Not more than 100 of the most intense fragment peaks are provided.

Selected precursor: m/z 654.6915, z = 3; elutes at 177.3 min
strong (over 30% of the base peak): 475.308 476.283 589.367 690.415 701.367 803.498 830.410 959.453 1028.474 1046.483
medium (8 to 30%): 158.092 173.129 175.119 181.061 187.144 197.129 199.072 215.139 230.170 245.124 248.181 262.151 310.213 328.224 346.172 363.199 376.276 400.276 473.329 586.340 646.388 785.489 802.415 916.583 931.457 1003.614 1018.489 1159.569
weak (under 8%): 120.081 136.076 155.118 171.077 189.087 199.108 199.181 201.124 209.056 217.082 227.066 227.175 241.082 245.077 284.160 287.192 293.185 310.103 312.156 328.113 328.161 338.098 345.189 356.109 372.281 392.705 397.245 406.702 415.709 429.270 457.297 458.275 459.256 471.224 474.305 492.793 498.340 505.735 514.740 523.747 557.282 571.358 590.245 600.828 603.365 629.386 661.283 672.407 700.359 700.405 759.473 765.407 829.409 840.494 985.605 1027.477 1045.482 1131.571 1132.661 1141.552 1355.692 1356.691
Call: [TMT6plex]-GLGT[Formyl]DEESILTLLTSR (90%)
Molecular formula: C81[13C]4H145N20[15N]O31
Theoretical neutral mass: 1961.0520 Da
Precursor error: +0.3 ppm
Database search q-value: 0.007
Precursor neutral mass: 1961.053 Da
Fragment annotation: 701.367 (b5); 803.498 (y7); 690.415 (y6); 1028.474 (b8-18); 830.410 (b6); 1046.483 (b8); 476.283 (y4); 589.367 (y5); 959.453 (b7); 175.119 (y1); 363.199 (y3); 230.170 (cleaved tag); 215.139 (int. LT); 1003.614 (y9); 187.144 (int. LT-28); 400.276 (b2); 1018.489 (a8); 802.415 (a6); 262.151 (y2); 173.129 (int. SI-28); 346.172 (y3-17); 310.213 (int. ILT-18); 931.457 (a7); 916.583 (y8); 785.489 (y7-18); 586.340 (b4); 245.124 (y2-17); 199.072 (int. ES-18); 328.224 (int. ILT); 158.092 (y1-17); 1159.569 (b9); 197.129 (int. LT-18); 227.066 (int. T[Formyl]D-18); 287.192 (b1); 672.407 (y6-18); 201.124 (int. SI); 1131.571 (a9); 457.297 (b3); 199.181 (int. IL-28); 245.077 (int. T[Formyl]D); 372.281 (a2); 459.256 (y4-17); 189.087 (int. TS); 1141.552 (b9-18); 227.175 (int. IL); 458.275 (y4-18); 985.605 (y9-18); 217.082 (int. ES); 345.189 (y3-18); 1356.691 (b11-18 M+1); 429.270 (int. TLLT); 1132.661 (y10); 1355.692 (b11-18); 171.077 (int. TS-18); 571.358 (y5-18)

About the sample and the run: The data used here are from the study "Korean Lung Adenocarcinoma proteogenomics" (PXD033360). This one is from Homo sapiens. The sample: material: lung tissue; clinical group: never-smoker lung adenocarcinoma without EGFR or ALK alteration; extract: tryptic peptides, high-pH reversed-phase fraction, global proteome; fraction: 1. Enzymatic digestion was performed using trypsin. Mass spectrometer: Q Exactive. Fragmentation method: HCD.